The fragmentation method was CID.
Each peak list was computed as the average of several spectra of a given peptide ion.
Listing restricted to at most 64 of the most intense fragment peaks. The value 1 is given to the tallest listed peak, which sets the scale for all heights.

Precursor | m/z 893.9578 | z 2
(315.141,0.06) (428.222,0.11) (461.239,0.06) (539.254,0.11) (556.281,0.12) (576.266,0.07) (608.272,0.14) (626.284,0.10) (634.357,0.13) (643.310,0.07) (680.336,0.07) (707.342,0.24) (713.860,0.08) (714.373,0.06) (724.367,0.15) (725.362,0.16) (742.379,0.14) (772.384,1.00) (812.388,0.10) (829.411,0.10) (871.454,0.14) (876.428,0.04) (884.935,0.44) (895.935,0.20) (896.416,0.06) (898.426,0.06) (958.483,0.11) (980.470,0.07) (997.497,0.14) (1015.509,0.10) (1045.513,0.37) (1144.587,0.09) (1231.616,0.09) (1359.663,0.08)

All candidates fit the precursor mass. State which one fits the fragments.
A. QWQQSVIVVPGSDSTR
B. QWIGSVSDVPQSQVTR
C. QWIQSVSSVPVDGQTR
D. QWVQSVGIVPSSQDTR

Candidate C, QWIQSVSSVPVDGQTR. Tally of matched b and y ions: 1 for A, 4 for B, 17 for C and 1 for D.

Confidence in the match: very strong, 99%
Labelled peaks: 315.141 (b2); 428.222 (b3); 461.239 (y4); 539.254 (b4-NH3); 556.281 (b4); 576.266 (y5); 626.284 (b5-NH3); 643.310 (b5); 680.336 (y13^2); 724.367 (b6-H2O); 742.379 (b6); 772.384 (y7); 812.388 (b7-NH3); 829.411 (b7); 871.454 (y8); 884.935 (precursor-H2O^2); 898.426 (b8-H2O); 958.483 (y9); 997.497 (b9-H2O); 1015.509 (b9); 1045.513 (y10); 1144.587 (y11); 1231.616 (y12); 1359.663 (y13)